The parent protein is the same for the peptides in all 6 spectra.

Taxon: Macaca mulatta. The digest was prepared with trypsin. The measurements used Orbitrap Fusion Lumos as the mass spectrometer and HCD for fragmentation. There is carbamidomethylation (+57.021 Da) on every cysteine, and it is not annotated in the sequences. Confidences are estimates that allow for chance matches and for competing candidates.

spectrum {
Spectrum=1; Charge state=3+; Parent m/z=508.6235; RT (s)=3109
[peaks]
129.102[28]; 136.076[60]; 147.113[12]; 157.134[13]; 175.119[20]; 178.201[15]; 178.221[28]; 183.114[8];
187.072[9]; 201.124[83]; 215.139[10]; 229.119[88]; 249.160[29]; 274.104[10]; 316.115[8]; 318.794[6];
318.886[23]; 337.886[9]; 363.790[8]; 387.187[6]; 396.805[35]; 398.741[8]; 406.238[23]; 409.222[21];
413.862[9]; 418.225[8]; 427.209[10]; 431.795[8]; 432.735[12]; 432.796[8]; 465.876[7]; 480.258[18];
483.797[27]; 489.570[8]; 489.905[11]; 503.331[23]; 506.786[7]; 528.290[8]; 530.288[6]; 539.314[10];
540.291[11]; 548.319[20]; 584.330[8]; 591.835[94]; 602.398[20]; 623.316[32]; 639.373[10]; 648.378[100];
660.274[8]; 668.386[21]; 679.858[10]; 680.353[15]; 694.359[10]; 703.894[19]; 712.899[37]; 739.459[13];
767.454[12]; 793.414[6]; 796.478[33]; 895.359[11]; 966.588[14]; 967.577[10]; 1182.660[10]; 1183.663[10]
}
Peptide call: VEISEGLGHVSLRK [0.99]
Assignments: 129.102 y1-H2O | 147.113 y1 | 187.072 EG internal | 201.124 a2 | 229.119 b2 | 274.104 SEG internal | 387.187 ISEG internal | 398.741 y7^2+ | 483.797 y9^2+ | 503.331 y4 | 539.314 y10-H2O^2+ | 548.319 y10^2+ | 591.835 y11^2+ | 602.398 y5 | 639.373 y12-H2O^2+ | 648.378 y12^2+ | 703.894 y13-H2O^2+ | 712.899 y13^2+ | 739.459 y6 | 796.478 y7 | 966.588 y9 | 1182.660 y11 | 1183.663 y11 isotope

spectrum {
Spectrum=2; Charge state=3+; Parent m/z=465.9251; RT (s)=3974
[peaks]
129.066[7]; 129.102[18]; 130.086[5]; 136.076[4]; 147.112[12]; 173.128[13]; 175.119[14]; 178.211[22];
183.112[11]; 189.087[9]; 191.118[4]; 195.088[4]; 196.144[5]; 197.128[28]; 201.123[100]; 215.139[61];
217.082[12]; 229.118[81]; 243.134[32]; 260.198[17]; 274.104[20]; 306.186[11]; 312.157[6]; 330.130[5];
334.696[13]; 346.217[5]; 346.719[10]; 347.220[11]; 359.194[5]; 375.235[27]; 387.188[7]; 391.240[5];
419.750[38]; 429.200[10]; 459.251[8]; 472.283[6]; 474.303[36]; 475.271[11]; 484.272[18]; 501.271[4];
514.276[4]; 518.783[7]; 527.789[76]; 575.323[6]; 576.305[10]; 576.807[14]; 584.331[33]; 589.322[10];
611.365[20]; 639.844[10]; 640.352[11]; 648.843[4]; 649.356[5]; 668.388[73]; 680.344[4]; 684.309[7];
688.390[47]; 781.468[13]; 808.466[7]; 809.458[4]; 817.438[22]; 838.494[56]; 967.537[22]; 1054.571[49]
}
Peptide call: VEISEGLGHVSLR [0.99]
Assignments: 175.119 y1 | 189.087 SE-CO internal | 195.088 GH internal | 201.123 a2 | 215.139 EI-CO internal | 217.082 SE internal | 229.118 b2 | 243.134 EI internal | 274.104 SEG internal | 306.186 y5^2+ | 334.696 y6^2+ | 375.235 y3 | 387.188 ISEG internal | 391.240 y7^2+ | 419.750 y8^2+ | 474.303 y4 | 475.271 y9-H2O^2+ | 484.272 y9^2+ | 518.783 y10-H2O^2+ | 527.789 y10^2+ | 575.323 y11-H2O^2+ | 584.331 y11^2+ | 611.365 y5 | 639.844 y12-H2O^2+ | 640.352 y12-H2O^2+ isotope | 648.843 y12^2+ | 668.388 y6 | 781.468 y7 | 838.494 y8 | 967.537 y9 | 1054.571 y10

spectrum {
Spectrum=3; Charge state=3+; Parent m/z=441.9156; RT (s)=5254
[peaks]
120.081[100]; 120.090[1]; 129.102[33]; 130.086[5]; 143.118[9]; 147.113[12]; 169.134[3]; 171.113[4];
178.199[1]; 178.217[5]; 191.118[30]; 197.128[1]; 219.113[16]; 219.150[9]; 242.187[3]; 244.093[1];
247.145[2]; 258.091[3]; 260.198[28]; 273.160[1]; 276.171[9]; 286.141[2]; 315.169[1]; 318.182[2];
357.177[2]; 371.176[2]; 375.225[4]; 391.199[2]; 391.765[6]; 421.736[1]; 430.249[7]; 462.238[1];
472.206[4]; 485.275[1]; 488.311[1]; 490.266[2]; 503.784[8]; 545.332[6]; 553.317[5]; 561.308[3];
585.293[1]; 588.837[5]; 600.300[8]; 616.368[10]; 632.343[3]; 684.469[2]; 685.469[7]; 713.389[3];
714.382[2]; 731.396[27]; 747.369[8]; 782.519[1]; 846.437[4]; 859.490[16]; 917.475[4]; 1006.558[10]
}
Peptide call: FAVFKDAGLDLK [0.99]
Assignments: 120.081 imm. F | 129.102 y1-H2O | 130.086 y1-NH3 | 143.118 AV-CO internal | 147.113 y1 | 171.113 AV internal | 191.118 a2 | 219.113 b2 | 219.150 VF-CO internal | 242.187 y2-H2O | 244.093 DAG internal | 247.145 VF internal | 260.198 y2 | 276.171 FK internal | 286.141 GLD internal | 315.169 KDA internal | 318.182 b3 | 357.177 DAGL internal | 375.225 y3 | 391.199 FKD internal | 421.736 y8-NH3^2+ | 430.249 y8^2+ | 462.238 FKDA internal | 488.311 y4 | 490.266 VFKD internal | 503.784 y9^2+ | 545.332 y5 | 553.317 y10^2+ | 588.837 y11^2+ | 616.368 y6 | 713.389 y7-H2O | 731.396 y7 | 859.490 y8 | 1006.558 y9

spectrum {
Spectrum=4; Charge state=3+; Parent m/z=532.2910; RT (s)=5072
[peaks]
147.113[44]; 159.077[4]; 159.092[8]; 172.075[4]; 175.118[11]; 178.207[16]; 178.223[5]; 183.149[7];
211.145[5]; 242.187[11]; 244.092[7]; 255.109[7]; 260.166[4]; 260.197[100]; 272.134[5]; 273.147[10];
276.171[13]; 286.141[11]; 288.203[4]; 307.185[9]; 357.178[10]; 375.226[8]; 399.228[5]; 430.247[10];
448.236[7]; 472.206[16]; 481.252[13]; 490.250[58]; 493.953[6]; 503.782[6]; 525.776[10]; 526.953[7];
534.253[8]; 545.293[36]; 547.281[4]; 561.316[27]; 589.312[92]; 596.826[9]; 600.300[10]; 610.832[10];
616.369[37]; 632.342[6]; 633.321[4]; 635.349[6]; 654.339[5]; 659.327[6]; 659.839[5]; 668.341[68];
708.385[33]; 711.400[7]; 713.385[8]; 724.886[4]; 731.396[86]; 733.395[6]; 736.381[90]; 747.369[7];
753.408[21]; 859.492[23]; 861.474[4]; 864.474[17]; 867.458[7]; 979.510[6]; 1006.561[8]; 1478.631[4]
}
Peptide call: DRFAVFKDAGLDLK [0.99]
Assignments: 147.113 y1 | 242.187 y2-H2O | 244.092 DAG internal | 255.109 b2-NH3 | 260.197 y2 | 272.134 b2 | 276.171 FK internal | 286.141 GLD internal | 357.178 DAGL internal | 375.226 y3 | 399.228 GLDL internal | 430.247 y8^2+ | 481.252 b8-H2O^2+ | 490.250 b4 | 493.953 y13^3+ | 503.782 y9^2+ | 525.776 b9^2+ | 561.316 a5 | 589.312 b5 | 610.832 b11^2+ | 616.369 y6 | 659.327 b12-H2O^2+ | 668.341 b12^2+ | 708.385 a6 | 713.385 y7-H2O | 724.886 b13^2+ | 731.396 y7 | 736.381 b6 | 859.492 y8 | 864.474 b7 | 979.510 b8 | 1006.561 y9

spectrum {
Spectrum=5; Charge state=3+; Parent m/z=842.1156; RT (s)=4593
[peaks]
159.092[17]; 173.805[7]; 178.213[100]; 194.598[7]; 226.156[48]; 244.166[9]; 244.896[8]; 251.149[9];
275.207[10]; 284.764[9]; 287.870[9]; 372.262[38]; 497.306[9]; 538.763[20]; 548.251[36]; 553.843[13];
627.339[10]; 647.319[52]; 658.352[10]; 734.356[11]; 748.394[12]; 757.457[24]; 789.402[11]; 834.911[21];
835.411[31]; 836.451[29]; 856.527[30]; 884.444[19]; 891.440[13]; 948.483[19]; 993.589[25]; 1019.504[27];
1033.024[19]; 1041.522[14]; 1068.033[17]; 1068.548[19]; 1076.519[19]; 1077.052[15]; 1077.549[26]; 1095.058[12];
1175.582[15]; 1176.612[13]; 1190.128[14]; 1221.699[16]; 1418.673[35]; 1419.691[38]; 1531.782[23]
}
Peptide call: FREDVPFQGVQDLHVQVSAPKK [0.99]
Assignments: 226.156 PK internal | 251.149 LH internal | 275.207 y2 | 372.262 y3 | 538.763 b9^2+ | 548.251 b4 | 553.843 y10^2+ | 647.319 b5 | 757.457 y7 | 834.911 b14^2+ | 835.411 b14^2+ isotope | 836.451 prec-NH3^3+ | 856.527 y8 | 884.444 b15^2+ | 891.440 b7 | 948.483 b16^2+ | 993.589 y9 | 1019.504 b8 | 1033.024 b18-NH3^2+ | 1041.522 b18^2+ | 1068.033 b19-H2O^2+ | 1068.548 b19-NH3^2+ | 1076.519 b9 | 1077.052 b19^2+ | 1077.549 b19^2+ isotope | 1175.582 b10 | 1221.699 y11 | 1418.673 b12 | 1531.782 b13

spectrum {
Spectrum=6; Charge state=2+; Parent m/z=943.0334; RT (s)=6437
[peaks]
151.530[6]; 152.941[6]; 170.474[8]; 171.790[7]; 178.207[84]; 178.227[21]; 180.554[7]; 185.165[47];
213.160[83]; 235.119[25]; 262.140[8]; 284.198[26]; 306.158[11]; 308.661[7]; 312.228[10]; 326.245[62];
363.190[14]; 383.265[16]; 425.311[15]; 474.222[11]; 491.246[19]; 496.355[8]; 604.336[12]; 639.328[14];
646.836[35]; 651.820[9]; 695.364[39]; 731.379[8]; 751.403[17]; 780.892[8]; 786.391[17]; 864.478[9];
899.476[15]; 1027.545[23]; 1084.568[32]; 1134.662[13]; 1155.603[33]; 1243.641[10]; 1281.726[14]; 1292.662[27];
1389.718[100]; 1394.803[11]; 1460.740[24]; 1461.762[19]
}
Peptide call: IVLVAPHAGYIFIQTDK [0.99]
Assignments: 185.165 a2 | 213.160 b2 | 235.119 PH internal | 262.140 y2 | 284.198 LVA internal | 306.158 APH internal | 312.228 VLV internal | 326.245 b3 | 363.190 y3 | 383.265 VLVA internal | 425.311 b4 | 474.222 y4-NH3 | 491.246 y4 | 496.355 b5 | 604.336 y5 | 639.328 PHAGYI internal | 646.836 y11^2+ | 695.364 y12^2+ | 751.403 y6 | 864.478 y7 | 1027.545 y8 | 1084.568 y9 | 1134.662 b11 | 1155.603 y10 | 1281.726 b12 | 1292.662 y11 | 1389.718 y12 | 1394.803 b13 | 1460.740 y13

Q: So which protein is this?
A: Complement C3 (LOC714514, A0A5F7ZKP5).